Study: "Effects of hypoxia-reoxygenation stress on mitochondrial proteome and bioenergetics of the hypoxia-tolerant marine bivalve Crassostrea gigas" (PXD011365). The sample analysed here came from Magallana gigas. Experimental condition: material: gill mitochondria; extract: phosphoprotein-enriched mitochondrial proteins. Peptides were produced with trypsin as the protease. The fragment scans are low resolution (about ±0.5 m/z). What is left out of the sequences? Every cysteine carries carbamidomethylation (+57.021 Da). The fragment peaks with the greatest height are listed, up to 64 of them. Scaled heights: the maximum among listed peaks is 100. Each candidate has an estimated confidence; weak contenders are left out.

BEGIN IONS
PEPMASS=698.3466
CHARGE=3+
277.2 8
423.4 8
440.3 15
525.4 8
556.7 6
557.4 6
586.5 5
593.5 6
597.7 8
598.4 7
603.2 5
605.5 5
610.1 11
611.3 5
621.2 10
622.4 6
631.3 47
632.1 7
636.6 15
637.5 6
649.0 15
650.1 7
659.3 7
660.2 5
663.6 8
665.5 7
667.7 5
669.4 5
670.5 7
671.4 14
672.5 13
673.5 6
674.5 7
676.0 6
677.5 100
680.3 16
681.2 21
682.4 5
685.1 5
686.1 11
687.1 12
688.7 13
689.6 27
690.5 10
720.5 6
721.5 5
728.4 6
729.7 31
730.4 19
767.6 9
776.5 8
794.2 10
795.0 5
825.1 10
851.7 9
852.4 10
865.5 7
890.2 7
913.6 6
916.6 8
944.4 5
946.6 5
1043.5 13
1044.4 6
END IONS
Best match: SDLEDERVVGKDQGM[Oxidation]SLAK
Posterior probability: 90%
Modified residues: oxidation on M15
Calculated monoisotopic mass: 2092.0106 Da
Precursor error: +3.5 ppm
Matched intensity: 14%
Cleavages seen: 6 of 18
Neutral mass: 2092.018 Da
Order taken from the database: S1-D2, L3-E4, E6-V8, G10-K11, D12-K19
Interpreted peaks: 865.5 -> y8, 767.6 -> y14(2+), 825.1 -> y15(2+), 631.3 -> y17(3+), 944.4 -> b8, 1043.5 -> b9, 1044.4 -> b9 isotope